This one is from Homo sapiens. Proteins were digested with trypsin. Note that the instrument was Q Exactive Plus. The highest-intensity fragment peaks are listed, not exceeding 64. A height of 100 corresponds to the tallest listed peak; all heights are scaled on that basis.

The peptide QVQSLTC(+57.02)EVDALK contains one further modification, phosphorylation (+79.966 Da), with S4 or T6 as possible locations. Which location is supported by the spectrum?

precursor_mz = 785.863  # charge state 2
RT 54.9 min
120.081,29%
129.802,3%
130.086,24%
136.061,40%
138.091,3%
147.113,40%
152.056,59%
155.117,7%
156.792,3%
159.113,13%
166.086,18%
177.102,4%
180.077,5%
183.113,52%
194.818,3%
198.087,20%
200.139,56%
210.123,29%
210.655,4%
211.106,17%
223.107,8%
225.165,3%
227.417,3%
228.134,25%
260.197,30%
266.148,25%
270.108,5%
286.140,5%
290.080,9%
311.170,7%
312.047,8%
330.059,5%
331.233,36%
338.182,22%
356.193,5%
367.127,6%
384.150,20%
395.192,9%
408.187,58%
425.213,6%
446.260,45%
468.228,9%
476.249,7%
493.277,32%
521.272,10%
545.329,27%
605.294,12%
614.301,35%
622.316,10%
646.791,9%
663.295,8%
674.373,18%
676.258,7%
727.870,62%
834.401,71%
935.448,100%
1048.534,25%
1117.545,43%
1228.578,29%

Site assignment: S4 (QVQS(+79.97)LTC(+57.02)EVDALK). S4, not T6, is consistent with y8++ at 468.228, y8 at 935.448 and y9 at 1048.534.

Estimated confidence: 0.99
Peak assignments: 130.086 y1-NH3; 147.113 y1; 200.139 a2; 210.123 b2-H2O; 211.106 b2-NH3; 228.134 b2; 260.197 y2; 286.140 internal VDA; 290.080 internal C(+57.02)E; 331.233 y3; 338.182 b3-H2O; 356.193 b3; 425.213 b4-H3PO4; 446.260 y4; 468.228 y8++; 545.329 y5; 663.295 y11-H2O++; 674.373 y6; 834.401 y7; 935.448 y8; 1048.534 y9; 1117.545 y10-H3PO4